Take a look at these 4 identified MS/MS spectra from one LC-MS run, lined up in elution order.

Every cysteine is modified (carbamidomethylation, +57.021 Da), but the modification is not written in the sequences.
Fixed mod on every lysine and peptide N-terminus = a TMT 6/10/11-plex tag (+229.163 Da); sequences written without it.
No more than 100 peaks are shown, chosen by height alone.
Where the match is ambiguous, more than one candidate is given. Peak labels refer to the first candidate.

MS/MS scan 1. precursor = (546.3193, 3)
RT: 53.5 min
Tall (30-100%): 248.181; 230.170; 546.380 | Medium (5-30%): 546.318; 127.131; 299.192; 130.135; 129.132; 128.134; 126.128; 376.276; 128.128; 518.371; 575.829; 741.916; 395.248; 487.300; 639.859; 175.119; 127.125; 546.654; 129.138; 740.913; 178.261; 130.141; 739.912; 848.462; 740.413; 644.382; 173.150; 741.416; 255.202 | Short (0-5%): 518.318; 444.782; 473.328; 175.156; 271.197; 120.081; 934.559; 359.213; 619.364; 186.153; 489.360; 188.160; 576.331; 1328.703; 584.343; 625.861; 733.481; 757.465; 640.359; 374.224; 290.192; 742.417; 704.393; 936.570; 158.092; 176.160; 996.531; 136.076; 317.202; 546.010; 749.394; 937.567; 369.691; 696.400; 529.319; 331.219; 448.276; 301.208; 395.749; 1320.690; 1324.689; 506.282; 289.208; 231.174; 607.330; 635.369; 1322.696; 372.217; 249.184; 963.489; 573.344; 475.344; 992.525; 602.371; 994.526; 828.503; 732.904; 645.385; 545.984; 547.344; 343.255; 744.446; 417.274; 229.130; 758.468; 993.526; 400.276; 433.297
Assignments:
230.170: tag ion
546.318: parent^3
127.131: reporter ion
130.135: reporter ion
129.132: reporter ion
128.134: reporter ion
126.128: reporter ion
128.128: reporter ion
575.829: b6^2
395.248: b3^2
487.300: y4
639.859: b7^2
175.119: y1
127.125: reporter ion
546.654: parent^3 M+1
129.138: reporter ion
130.141: reporter ion
848.462: y7
518.318: b5^2
444.782: b4^2
120.081: imm. F
576.331: b6^2 M+1
640.359: b7^2 M+1
158.092: y1-NH3
317.202: b1
749.394: y6
696.400: b8^2
395.749: b3^2 M+1
289.208: a1
231.174: tag ion M+1
963.489: y8
229.130: y2-NH3
Candidate peptides:
1. SKDVFDQLAR, probability 99%

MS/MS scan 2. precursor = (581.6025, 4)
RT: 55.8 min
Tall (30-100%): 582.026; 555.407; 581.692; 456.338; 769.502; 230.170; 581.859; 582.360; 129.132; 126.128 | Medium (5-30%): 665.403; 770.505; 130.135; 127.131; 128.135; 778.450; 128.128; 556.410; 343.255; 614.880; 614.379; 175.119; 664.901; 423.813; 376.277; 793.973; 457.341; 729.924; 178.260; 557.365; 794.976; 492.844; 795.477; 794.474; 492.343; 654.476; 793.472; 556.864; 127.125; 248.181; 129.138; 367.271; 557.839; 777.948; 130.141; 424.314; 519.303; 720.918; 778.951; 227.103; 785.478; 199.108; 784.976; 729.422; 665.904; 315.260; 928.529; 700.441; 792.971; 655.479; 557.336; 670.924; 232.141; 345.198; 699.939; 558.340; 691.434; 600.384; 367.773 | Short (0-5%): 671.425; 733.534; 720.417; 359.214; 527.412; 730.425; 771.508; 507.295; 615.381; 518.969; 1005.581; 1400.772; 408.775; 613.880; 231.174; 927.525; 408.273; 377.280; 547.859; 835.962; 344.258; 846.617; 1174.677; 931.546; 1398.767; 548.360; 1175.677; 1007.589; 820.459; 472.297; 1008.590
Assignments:
555.407: b3
456.338: b2
769.502: b5
230.170: tag ion
129.132: reporter ion
126.128: reporter ion
770.505: b5 M+1
130.135: reporter ion
127.131: reporter ion
128.135: reporter ion
128.128: reporter ion
556.410: b3 M+1
343.255: b1
614.880: y6^2 M+1
614.379: y6^2
664.901: y7^2
423.813: y3^2
376.277: y1
457.341: b2 M+1
729.924: y8^2 M+1
557.365: y5^2 M+1
492.844: y4^2 M+1
492.343: y4^2
654.476: b4
556.864: y5^2
127.125: reporter ion
129.138: reporter ion
367.271: y2^2
777.948: y9^2
130.141: reporter ion
424.314: y3^2 M+1
227.103: int PE
199.108: int PE-CO
729.422: y8^2
315.260: a1
655.479: b4 M+1
367.773: y2^2 M+1
733.534: y2
720.417: y8-H2O^2
527.412: a3
730.425: y8^2 M+2
771.508: b5 M+2
615.381: y6^2 M+2
518.969: y9^3
231.174: tag ion M+1
377.280: y1 M+1
547.859: y5-H2O^2
344.258: b1 M+1
846.617: y3
548.360: y5-H2O^2 M+1
Candidate peptides:
1. LLVVDPETDEHLKK, probability 99%

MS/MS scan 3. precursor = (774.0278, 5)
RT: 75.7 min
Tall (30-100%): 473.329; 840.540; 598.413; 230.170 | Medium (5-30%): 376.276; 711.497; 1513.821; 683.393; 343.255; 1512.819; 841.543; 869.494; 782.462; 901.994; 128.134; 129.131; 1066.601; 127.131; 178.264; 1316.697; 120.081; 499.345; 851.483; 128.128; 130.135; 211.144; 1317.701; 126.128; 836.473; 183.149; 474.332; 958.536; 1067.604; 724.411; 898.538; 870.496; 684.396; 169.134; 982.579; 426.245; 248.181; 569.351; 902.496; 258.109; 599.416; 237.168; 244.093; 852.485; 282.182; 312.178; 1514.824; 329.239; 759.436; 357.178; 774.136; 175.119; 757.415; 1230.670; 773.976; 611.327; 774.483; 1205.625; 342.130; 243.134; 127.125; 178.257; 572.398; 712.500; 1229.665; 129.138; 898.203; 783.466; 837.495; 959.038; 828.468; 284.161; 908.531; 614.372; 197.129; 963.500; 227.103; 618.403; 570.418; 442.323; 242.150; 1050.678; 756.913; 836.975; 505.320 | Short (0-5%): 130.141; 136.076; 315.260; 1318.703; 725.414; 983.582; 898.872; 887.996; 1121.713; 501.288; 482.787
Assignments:
473.329: y2
840.540: b6
598.413: b4
230.170: tag ion
376.276: y1
711.497: b5
841.543: b6 M+1
128.134: reporter ion
129.131: reporter ion
127.131: reporter ion
120.081: imm. F
499.345: b3
128.128: reporter ion
130.135: reporter ion
126.128: reporter ion
474.332: y2 M+1
599.416: b4 M+1
237.168: y2^2
282.182: int PLA
329.239: b1
342.130: int PED
127.125: reporter ion
572.398: y3
712.500: b5 M+1
129.138: reporter ion
963.500: int PEDYTK
570.418: a4
442.323: b2
1050.678: b8
130.141: reporter ion
136.076: imm. Y
1121.713: b9
Candidate peptides:
1. VIGVLEPLAPEDYTKLEFSDETFGANVPK, probability 90%

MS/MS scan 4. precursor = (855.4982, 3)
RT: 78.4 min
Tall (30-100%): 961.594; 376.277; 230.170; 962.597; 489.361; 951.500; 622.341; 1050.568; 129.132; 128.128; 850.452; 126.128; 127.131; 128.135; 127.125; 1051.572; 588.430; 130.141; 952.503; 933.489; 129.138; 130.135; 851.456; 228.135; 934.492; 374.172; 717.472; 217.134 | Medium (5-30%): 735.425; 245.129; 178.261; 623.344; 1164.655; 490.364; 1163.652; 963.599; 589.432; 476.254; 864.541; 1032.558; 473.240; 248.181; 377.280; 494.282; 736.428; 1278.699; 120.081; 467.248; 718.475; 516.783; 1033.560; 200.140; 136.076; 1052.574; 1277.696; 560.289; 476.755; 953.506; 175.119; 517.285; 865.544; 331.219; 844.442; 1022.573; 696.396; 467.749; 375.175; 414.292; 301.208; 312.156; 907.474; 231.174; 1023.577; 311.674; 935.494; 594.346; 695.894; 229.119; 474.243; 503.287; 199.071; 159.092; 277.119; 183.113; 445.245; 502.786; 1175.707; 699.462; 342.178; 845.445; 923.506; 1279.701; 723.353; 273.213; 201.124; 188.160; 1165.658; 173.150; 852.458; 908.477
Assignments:
961.594: y6
376.277: y1
230.170: tag ion
962.597: y6 M+1
489.361: y2
951.500: b6
622.341: b3
1050.568: b7
129.132: reporter ion
128.128: reporter ion
850.452: b5
126.128: reporter ion
127.131: reporter ion
128.135: reporter ion
127.125: reporter ion
1051.572: b7 M+1
588.430: y3
130.141: reporter ion
952.503: b6 M+1
933.489: b6-H2O
129.138: reporter ion
130.135: reporter ion
851.456: b5 M+1
228.135: int IN
934.492: b6-H2O M+1
374.172: int PFE
717.472: y4
217.134: int PF-CO
735.425: b4
245.129: int PF
623.344: b3 M+1
1164.655: b8 M+1
490.364: y2 M+1
1163.652: b8
963.599: y6 M+2
589.432: y3 M+1
864.541: y5
1032.558: b7-H2O
473.240: int VPFE
377.280: y1 M+1
494.282: b2
736.428: b4 M+1
1278.699: b9 M+1
120.081: imm. F
718.475: y4 M+1
1033.560: b7-H2O M+1
200.140: int IN-CO
136.076: imm. Y
1052.574: b7 M+2
1277.696: b9
953.506: b6 M+2
865.544: y5 M+1
331.219: b1
1022.573: a7
375.175: int PFE M+1
231.174: tag ion M+1
1023.577: a7 M+1
935.494: b6-H2O M+2
594.346: a3
229.119: int ID
474.243: int VPFE M+1
277.119: int FE
183.113: int TV-H2O
699.462: y4-H2O
342.178: int NLN
923.506: a6
1279.701: b9 M+2
201.124: int TV
1165.658: b8 M+2
852.458: b5 M+2
Candidate peptides:
1. TYQIDTVINLNVPFEVIK, probability 99%

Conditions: organism=Cricetulus griseus. Experimental condition: tmt channels: CHO-K1-IgG cells, CHL-YN-IgG cells, lung tissue (triplicates); fraction: 12. Proteolysis: trypsin. Setup: Orbitrap Fusion Lumos, HCD.